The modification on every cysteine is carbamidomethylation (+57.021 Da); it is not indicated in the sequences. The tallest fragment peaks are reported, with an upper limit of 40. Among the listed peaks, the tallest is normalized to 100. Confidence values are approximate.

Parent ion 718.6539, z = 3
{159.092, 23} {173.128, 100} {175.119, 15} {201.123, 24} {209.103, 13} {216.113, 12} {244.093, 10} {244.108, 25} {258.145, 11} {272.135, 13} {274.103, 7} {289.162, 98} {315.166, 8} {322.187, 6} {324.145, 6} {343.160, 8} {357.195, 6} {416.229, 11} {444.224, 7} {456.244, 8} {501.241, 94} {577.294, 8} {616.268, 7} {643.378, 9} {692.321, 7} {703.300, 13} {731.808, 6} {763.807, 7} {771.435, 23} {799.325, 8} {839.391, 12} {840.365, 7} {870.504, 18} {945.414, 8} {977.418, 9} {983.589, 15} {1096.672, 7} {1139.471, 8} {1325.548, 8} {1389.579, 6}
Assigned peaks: 175.119 y1 | 289.162 y2 | 501.241 y4 | 616.268 y5 | 703.300 y6 | 840.365 y7 | 763.807 y12(2+) | 799.325 y13(2+) | 977.418 y16(2+) | 201.123 b2 | 258.145 b3 | 444.224 b4 | 272.135 y2-NH3 | 1139.471 y10-CH4SO | 1325.548 y11-CH4SO | 731.808 y12-CH4SO(2+) | 945.414 y16-CH4SO(2+) | 173.128 a2 | 416.229 a4 | 209.103 int. AH | 216.113 int. GW-CO | 244.108 int. GW | 322.187 int. IAH | 324.145 int. HW | 357.195 int. GWI | 159.092 W immonium
Plausible peptides:
1. TVGWIAHWSEM[Oxidation]HSDPDNR [secure]
Mods: oxidation on M11
Elemental formula: C93H132N28O30S
Error: +0.6 ppm
Intensity explained: 79%
Source protein: Citrate synthase (gltA, B6EHU9)
Protein positions: 389-406
Species: Aliivibrio salmonicida
Neutral mass: 2152.940 Da
Residues the ladder does not order: T1-V2, H7-M11, P15-D16

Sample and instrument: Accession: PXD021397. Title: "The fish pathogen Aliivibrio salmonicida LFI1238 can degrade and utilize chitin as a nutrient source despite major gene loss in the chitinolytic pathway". The sample analysed here came from Aliivibrio salmonicida LFI1238. The study tests whether the fish pathogen Aliivibrio salmonicida LFI1238 can degrade and use chitin despite gene decay in its chitinolytic pathway. Proteomics was done on cultures grown on beta-chitin as the sole carbon source, split into supernatant, cell pellet and substrate-bound fractions, to detect the chitinase and lytic polysaccharide monooxygenases. Proteins were subjected to digestion with trypsin. The instrument in this experiment was Q Exactive; ions were fragmented by HCD.